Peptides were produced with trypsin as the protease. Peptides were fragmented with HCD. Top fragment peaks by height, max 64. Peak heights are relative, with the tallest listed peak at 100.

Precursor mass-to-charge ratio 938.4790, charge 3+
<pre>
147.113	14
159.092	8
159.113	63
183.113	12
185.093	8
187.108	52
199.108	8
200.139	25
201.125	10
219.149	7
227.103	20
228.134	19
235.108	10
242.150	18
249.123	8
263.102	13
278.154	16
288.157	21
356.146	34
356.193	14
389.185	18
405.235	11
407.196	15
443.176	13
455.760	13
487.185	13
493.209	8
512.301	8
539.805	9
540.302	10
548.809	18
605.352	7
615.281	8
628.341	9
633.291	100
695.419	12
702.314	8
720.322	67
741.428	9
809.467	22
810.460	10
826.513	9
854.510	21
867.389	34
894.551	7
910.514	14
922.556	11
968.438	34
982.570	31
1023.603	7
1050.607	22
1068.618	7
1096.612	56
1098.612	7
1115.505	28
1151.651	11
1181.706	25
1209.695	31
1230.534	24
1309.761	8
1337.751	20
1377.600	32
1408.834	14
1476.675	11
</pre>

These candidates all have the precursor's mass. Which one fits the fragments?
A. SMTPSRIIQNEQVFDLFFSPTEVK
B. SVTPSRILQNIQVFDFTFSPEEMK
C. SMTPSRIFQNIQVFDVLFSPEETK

B; SVTPSRILQNIQVFDFTFSPEEMK.

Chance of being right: 0.99
Peak identities: y(5) (633.29) | y(6) (720.32) | a(2) (159.11) | b(10) (1096.61) | b(2) (187.11) | PEE internal (356.15) | y(7) (867.39) | y(8) (968.44) | y(11) (1377.60) | b(11) (1209.70) | b(9) (982.57) | y(9) (1115.51) | NI-CO internal (200.14) | a(11) (1181.71) | y(10) (1230.53) | b(3) (288.16) | b(8) (854.51) | b(12) (1337.75) | PE internal (227.10) | NI internal (228.13) | y(3)-H2O (389.19) | LQ internal (242.15) | b(10) 2+ (548.81) | y(2) (278.15) | y(3) (407.20) | y(1) (147.11) | LQN internal (356.19) | PEEM internal (487.19) | SPEE internal (443.18) | FD internal (263.10) | PSRILQ internal (695.42) | VT-H2O internal (183.11) | y(12) (1476.68) | b(10)-NH3 2+ (540.30) | VT internal (201.13) | FS internal (235.11) | b(6) (628.34) | b(7) (741.43) | b(10)-H2O 2+ (539.81) | a(8) (826.51) | FT internal (249.12) | y(5)-H2O (615.28) | PS internal (185.09) | TP internal (199.11) | y(6)-H2O (702.31) | a(12) (1309.76) | a(10) (1068.62) | b(11) 2+ (605.35)